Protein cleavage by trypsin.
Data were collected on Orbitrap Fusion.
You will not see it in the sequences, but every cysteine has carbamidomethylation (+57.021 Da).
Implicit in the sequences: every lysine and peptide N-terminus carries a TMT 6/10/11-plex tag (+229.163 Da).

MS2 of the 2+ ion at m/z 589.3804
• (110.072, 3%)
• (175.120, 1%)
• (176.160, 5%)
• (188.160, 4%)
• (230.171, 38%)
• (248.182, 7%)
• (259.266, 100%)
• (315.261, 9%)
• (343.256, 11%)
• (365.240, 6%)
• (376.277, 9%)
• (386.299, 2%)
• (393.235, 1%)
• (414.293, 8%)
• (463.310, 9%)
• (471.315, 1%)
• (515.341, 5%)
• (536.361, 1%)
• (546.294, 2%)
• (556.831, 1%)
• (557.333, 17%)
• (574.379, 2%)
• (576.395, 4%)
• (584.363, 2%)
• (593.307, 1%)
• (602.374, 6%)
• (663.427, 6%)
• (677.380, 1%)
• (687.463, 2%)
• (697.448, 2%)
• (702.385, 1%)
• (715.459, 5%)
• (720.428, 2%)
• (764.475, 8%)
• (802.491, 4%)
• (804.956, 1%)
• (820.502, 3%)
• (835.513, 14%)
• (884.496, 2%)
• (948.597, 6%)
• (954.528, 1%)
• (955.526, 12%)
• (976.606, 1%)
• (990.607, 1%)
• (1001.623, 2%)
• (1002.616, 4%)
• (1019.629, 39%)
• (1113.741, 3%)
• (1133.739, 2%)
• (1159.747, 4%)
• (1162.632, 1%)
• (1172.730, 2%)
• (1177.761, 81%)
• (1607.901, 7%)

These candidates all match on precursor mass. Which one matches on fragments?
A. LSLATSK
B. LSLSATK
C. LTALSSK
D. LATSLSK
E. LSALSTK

LATSLSK (D). b and y ions matched in the spectrum: 6 for A, 4 for B, 8 for C, 12 for D and 4 for E.

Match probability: 0.99
Annotation:
  1177.761 p
  230.171 cleaved tag
  835.513 y6
  343.256 b1
  376.277 y1
  463.310 y2
  315.261 a1
  764.475 y5
  414.293 b2
  663.427 y4
  602.374 b4
  515.341 b3
  715.459 b5
  576.395 y3
  802.491 b6
  687.463 a5
  697.448 b5-H2O
  584.363 b4-H2O
  386.299 a2
  574.379 a4